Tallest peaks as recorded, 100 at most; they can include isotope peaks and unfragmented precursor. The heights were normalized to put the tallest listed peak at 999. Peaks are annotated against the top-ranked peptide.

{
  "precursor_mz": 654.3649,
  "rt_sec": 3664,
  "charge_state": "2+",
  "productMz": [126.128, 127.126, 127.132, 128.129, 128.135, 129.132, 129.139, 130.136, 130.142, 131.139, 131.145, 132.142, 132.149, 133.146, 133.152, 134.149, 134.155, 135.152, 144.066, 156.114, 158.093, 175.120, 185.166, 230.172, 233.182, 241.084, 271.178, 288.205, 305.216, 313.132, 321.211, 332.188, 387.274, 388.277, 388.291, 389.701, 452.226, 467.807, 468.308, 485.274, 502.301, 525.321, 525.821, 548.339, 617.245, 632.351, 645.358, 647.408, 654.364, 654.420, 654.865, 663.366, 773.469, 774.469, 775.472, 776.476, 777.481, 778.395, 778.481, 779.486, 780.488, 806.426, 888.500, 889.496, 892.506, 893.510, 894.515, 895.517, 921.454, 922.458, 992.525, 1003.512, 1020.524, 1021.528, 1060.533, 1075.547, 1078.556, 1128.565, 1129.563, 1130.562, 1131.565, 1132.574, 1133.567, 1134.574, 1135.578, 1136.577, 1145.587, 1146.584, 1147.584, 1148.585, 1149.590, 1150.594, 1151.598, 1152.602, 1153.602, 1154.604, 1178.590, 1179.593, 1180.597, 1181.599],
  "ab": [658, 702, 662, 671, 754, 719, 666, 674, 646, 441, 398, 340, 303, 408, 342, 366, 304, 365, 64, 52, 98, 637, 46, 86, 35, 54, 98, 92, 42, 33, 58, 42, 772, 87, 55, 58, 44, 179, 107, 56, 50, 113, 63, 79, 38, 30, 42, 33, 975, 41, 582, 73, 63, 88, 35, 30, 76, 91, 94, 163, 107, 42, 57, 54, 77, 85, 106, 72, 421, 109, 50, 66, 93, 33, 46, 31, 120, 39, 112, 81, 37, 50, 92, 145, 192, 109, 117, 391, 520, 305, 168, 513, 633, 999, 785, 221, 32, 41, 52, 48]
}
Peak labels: 175.120: y1 +R, 288.205: y2 +L, 387.274: y3 +V, 502.301: y4 +D, 467.807: y5++ +K[+304.2071], 525.321: y6++ +D, 144.066: b1 +[+42.0106]-T, 806.426: b4 +DDK[+304.2071], 921.454: b5 +D, 1020.524: b6 +V, 158.093: y1-NH3, 271.178: y2-NH3, 485.274: y4-NH3, 241.084: b2-H2O, 452.226: b5-H2O++, 992.525: a6, 645.358: prec-H2O++, 654.364: prec++, 647.408: internal K[+304.2071]DV, 663.366: internal DDK[+304.2071], 778.395: internal DDK[+304.2071]D, 305.216: cleaved tag, 126.128: reporter, 127.126: reporter, 127.132: reporter, 128.129: reporter, 128.135: reporter, 129.132: reporter, 129.139: reporter, 130.136: reporter, 130.142: reporter, 131.139: reporter, 131.145: reporter, 132.142: reporter, 132.149: reporter, 133.146: reporter, 133.152: reporter, 134.149: reporter, 134.155: reporter, 135.152: reporter, 388.277: y3 isotope, 468.308: y5++ isotope, 525.821: y6++ isotope, 654.865: prec++ isotope, 922.458: b5 isotope, 1021.528: b6 isotope
Hits:
1. [+42.0106]-TDDK[+304.2071]DVLR (confident, 99%)
PTMs: acetylation on the N-terminus and a TMTpro tag on K4
Error: +7.6 ppm
Matched intensity: 65%
Organism: Mus musculus
Observed mass: 1306.715 Da

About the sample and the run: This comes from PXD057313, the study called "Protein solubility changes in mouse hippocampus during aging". Species of origin: Mus musculus. Conditions of this sample: run type: fraction series; material: hippocampus; fraction: 14. Protease: trypsin. Fragment spectra were generated by HCD and measured on Orbitrap Exploris 480.